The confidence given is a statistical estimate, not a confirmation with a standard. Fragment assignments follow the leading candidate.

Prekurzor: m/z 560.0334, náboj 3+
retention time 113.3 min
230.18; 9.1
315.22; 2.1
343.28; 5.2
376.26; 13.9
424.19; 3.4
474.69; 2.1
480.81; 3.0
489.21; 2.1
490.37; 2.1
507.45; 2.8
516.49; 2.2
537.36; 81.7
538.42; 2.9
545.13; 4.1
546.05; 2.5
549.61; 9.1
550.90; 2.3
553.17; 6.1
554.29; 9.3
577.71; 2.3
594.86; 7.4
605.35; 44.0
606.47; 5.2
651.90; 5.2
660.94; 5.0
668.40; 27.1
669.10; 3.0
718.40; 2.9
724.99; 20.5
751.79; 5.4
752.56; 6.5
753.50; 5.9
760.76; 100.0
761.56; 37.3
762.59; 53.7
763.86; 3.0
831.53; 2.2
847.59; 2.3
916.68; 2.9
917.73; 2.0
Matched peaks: a1 at 315.22, b1 at 343.28, y1 at 376.26, y4++ at 480.81, b2 at 490.37, y5++ at 537.36, precursor-H2O+++ at 554.29, y6++ at 594.86, b3 at 605.35, b3 13C at 606.47, b7++ at 651.90, y7++ at 668.40, b4 at 718.40, b5 at 831.53, y3 at 847.59
Ranking:
#1 (+229.16)-LFDLLNK(+229.16)K(+229.16) (confident, 99%)
Molecular formula: C71[13C]12H139N14[15N]3O18
Precursor error: -0.8 ppm
Explained intensity: 42%
Bonds covered: 6 of 7
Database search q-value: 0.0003
Source protein: Kinesin-like protein KIF2C (KIF2C, Q99661)
Position in protein: 409-416

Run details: Origin (species): Homo sapiens. Experimental condition: fraction: 18. Digestion enzyme: trypsin. Data were collected with CID fragmentation on Orbitrap Fusion Lumos. The fragment scans are low resolution (about ±0.5 m/z).